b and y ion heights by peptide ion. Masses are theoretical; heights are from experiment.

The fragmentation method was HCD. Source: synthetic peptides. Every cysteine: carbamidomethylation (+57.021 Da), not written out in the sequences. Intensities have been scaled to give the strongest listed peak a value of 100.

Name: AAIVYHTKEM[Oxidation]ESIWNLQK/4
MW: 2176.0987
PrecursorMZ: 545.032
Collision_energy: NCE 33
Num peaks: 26
143.081 63 b2
147.113 70 y1
256.166 32 b3
275.171 35 y2
344.692 3 y5²⁺
355.234 5 b4
388.255 34 y3
502.298 60 y4
507.274 4 b9²⁺
553.943 24 y13³⁺
608.298 21 y14³⁺
641.321 19 y15³⁺
679.015 18 y16³⁺
688.378 100 y5
688.829 6 b12²⁺
702.694 12 y17³⁺
711.358 10 y11²⁺
745.371 6 b13²⁺
756.404 6 b7
761.882 28 y12²⁺
801.462 30 y6
830.412 30 y13²⁺
888.494 25 y7
911.943 26 y14²⁺
961.477 16 y15²⁺
1017.536 4 y8

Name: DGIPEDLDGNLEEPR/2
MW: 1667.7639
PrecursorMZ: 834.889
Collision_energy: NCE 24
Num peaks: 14
272.172 5 y2
286.140 3 b3
401.214 3 y3
530.257 3 y4
643.341 2 y5
692.323 100 y12²⁺
748.865 2 y13²⁺
814.405 6 y7
929.432 5 y8
1042.516 2 y9
1157.543 5 y10
1286.586 2 y11
1383.639 20 y12
1397.607 2 b13

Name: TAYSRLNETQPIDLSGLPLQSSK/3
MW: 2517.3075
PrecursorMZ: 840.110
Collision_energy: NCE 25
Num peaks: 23
147.113 7 y1
234.145 5 y2
321.177 11 y3
449.235 8 y4
518.757 10 b9²⁺
582.786 37 b10²⁺
631.312 30 b11²⁺
659.372 100 y6
677.882 61 y13²⁺
687.854 24 b12²⁺
745.368 40 b13²⁺
772.456 13 y7
801.910 16 b14²⁺
829.478 68 y8
845.426 8 b15²⁺
916.510 75 y9
1029.594 26 y10
1036.506 30 b9
1144.621 59 y11
1164.564 100 b10
1257.705 8 y12
1354.758 33 y13
1489.728 6 b13

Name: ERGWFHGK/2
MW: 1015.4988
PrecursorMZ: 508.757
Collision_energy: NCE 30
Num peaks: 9
147.113 100 y1
204.134 61 y2
341.193 14 y3
407.193 24 b6²⁺
435.704 15 b7²⁺
444.235 16 y7²⁺
676.320 49 b5
813.379 35 b6
870.401 14 b7

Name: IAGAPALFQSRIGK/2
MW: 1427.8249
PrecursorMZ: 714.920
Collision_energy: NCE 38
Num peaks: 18
147.113 13 y1
185.128 30 b2
204.134 3 y2
242.150 86 b3
313.187 9 b4
317.218 3 y3
474.785 2 y8²⁺
481.277 2 b6
510.303 2 y9²⁺
558.830 24 y10²⁺
560.352 14 y5
688.410 22 y6
835.478 48 y7
948.562 31 y8
1019.600 25 y9
1116.652 100 y10
1244.711 13 y12
1315.748 4 y13

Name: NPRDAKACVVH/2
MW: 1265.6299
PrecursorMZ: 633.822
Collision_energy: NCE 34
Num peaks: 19
156.077 100 y1
255.145 24 y2
354.214 2 y3
368.204 6 b3
377.204 2 b7²⁺
457.219 7 b8²⁺
483.231 4 b4
506.753 11 b9²⁺
514.244 3 y4
554.268 5 b5
556.287 7 b10²⁺
576.801 3 y10²⁺
585.281 2 y5
682.363 7 b6
753.400 5 b7
899.440 2 y8
913.431 3 b8
1012.499 12 b9
1111.568 35 b10

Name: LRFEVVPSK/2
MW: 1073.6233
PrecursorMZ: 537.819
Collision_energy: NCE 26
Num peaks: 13
147.113 11 y1
234.145 6 y2
270.192 1 b2
323.190 1 b5²⁺
331.198 70 y3
372.724 3 b6²⁺
421.250 2 b7²⁺
430.266 3 y4
546.303 5 b4
645.372 13 b5
744.440 100 b6
805.445 4 y7
928.525 12 b8

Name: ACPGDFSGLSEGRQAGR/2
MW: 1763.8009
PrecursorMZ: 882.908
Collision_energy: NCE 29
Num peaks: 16
175.119 4 y1
232.075 5 b2
303.178 2 y3
431.236 4 y4
501.176 2 b5
515.773 2 y10²⁺
559.289 2 y11²⁺
632.823 100 y12²⁺
644.359 10 y6
690.337 2 y13²⁺
767.374 40 y15²⁺
847.389 6 y16²⁺
1117.571 2 y11
1121.457 2 b11
1334.579 3 b13
1533.740 2 y15

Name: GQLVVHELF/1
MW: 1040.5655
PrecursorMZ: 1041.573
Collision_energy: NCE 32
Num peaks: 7
186.087 17 b2
299.171 69 b3
398.240 53 b4
545.272 69 y4
634.367 40 b6
763.410 100 b7
876.494 33 b8

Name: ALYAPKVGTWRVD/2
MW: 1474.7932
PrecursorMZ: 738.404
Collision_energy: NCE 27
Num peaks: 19
134.045 6 y1
185.128 17 b2
348.192 71 b3
419.229 20 b4
480.767 4 y8²⁺
529.293 82 y9²⁺
564.812 36 y10²⁺
622.351 11 b11²⁺
646.343 47 y11²⁺
671.885 24 b12²⁺
676.341 7 y5
702.885 8 y12²⁺
733.363 37 y6
743.445 10 b7
832.431 23 y7
960.526 7 y8
1057.579 100 y9
1128.616 15 y10
1291.679 10 y11

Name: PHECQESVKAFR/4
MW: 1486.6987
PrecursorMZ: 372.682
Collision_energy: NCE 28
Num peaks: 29
118.063 1 b2²⁺
175.119 15 y1
182.584 1 b3²⁺
197.116 3 y3²⁺
235.119 83 b2
236.478 1 y6³⁺
261.163 18 y4²⁺
262.600 6 b4²⁺
310.698 8 y5²⁺
322.187 29 y2
326.629 4 b5²⁺
354.214 41 y6²⁺
364.162 35 b3
375.522 1 y9³⁺
391.150 1 b6²⁺
393.224 100 y3
418.735 26 y7²⁺
434.666 1 b7²⁺
464.223 3 y11³⁺
482.764 5 y8²⁺
521.319 56 y4
524.192 12 b4
562.779 2 y9²⁺
620.388 6 y5
652.251 6 b5
707.420 6 y6
781.293 2 b6
836.462 2 y7
868.325 1 b7

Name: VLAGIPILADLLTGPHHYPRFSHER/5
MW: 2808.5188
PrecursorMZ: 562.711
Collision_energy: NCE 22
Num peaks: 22
213.160 15 b2
284.197 1 b3
341.218 6 b4
454.302 25 b5
507.248 4 y12³⁺
540.931 11 y13³⁺
551.355 19 b6
578.625 22 y14³⁺
616.320 17 y15³⁺
654.662 54 y16³⁺
664.439 24 b7
678.342 100 y17³⁺
716.036 73 y18³⁺
731.858 2 y11²⁺
753.731 6 y19³⁺
760.369 5 y12²⁺
777.523 4 b8
786.082 27 y20³⁺
810.893 6 y13²⁺
842.784 1 y22³⁺
867.435 2 y14²⁺
963.587 2 b10

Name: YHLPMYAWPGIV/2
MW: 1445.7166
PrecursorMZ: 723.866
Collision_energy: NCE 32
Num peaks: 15
118.086 4 y1
231.170 22 y2
288.192 4 y3
301.130 28 b2
385.245 100 y4
414.214 52 b3
438.707 2 b7²⁺
531.747 3 b8²⁺
571.324 11 y5
580.273 1 b9²⁺
642.307 7 b5
805.370 15 b6
876.407 64 b7
1062.487 78 b8
1216.561 39 b10